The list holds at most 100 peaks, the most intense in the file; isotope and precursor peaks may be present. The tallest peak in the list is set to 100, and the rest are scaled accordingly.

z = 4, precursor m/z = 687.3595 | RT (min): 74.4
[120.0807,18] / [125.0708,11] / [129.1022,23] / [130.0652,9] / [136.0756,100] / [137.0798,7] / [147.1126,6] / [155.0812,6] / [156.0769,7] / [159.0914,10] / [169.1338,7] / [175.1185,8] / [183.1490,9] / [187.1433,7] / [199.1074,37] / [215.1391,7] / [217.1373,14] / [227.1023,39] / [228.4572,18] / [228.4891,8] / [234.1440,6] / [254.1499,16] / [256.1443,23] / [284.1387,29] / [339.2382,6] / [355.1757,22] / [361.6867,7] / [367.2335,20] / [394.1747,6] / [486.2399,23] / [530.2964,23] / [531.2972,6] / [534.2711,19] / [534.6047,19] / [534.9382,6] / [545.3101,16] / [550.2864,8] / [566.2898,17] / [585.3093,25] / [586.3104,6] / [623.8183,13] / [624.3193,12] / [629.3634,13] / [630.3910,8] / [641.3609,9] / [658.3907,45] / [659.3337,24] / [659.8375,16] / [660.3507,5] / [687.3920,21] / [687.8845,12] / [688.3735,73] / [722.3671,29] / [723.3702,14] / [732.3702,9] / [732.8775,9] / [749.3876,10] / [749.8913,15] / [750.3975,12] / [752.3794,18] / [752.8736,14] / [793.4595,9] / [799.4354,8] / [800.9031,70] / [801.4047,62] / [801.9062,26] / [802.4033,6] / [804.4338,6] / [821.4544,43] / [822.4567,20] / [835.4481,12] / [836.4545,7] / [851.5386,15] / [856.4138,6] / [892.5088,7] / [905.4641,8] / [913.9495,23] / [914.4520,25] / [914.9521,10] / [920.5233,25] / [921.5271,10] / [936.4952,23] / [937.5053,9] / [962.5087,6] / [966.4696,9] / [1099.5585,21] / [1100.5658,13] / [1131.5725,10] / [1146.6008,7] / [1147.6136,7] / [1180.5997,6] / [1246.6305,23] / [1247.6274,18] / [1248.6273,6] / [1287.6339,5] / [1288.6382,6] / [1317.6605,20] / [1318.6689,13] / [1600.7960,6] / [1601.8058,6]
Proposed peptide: KYPGVIYVPEPWAFYTLHVSSRH
Match confidence: 99%
Could also be: none close
Precursor mass error: +0.8 ppm; Explained intensity: 74%; Taxon: Homo sapiens; Precursor neutral mass: 2745.409 Da; Residues the ladder does not order: K1-V5, P9-E10, S20-R22
Assignments: 120.0807: immonium F; 136.0756: immonium Y; 137.0798: immonium Y 13C; 155.0812: internal PG; 156.0769: y1; 159.0914: immonium W; 187.1433: internal TL-28; 199.1074: internal PE-28; 215.1391: internal TL; 227.1023: internal PE; 254.1499: internal PGV; 256.1443: internal PW-28; 284.1387: internal PW; 355.1757: internal PWA; 361.6867: y6^2; 367.2335: internal PGVI; 486.2399: y4; 530.2964: internal PGVIY; 531.2972: internal PGVIY 13C; 534.2711: y13^3; 534.6047: y13^3 13C; 534.9382: y13^3 13C2; 545.3101: b5; 550.2864: y9^2; 585.3093: y5; 586.3104: y5 13C; 623.8183: y10^2; 624.3193: y10^2 13C; 629.3634: internal PGVIYV; 630.3910: a6; 641.3609: b6-17; 658.3907: b6; 659.3337: y11^2; 659.8375: y11^2 13C; 722.3671: y6; 723.3702: y6 13C; 752.3794: y12^2; 793.4595: a7; 800.9031: y13^2; 801.4047: y13^2 13C; 801.9062: y13^2 13C2; 802.4033: y13^2 13C3; 804.4338: b7-17; 821.4544: b7; 822.4567: b7 13C; 835.4481: y7; 836.4545: y7 13C; 856.4138: y14-18^2; 913.9495: y15^2; 914.4520: y15^2 13C; 914.9521: y15^2 13C2; 920.5233: b8; 921.5271: b8 13C; 936.4952: y8; 937.5053: y8 13C; 1099.5585: y9; 1100.5658: y9 13C; 1246.6305: y10; 1247.6274: y10 13C; 1248.6273: y10 13C2; 1317.6605: y11; 1318.6689: y11 13C; 1600.7960: y13; 1601.8058: y13 13C

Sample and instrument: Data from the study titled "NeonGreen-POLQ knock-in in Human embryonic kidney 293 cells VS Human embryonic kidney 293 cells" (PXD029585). The biological material was derived from Homo sapiens. Conditions of this sample: strain: HEK-293T; material: nuclear extract; extract: mNeonGreen-Trap immunoprecipitation. Cleaved with trypsin. For these measurements the instrument was Orbitrap Exploris 480 and fragmentation was done by HCD.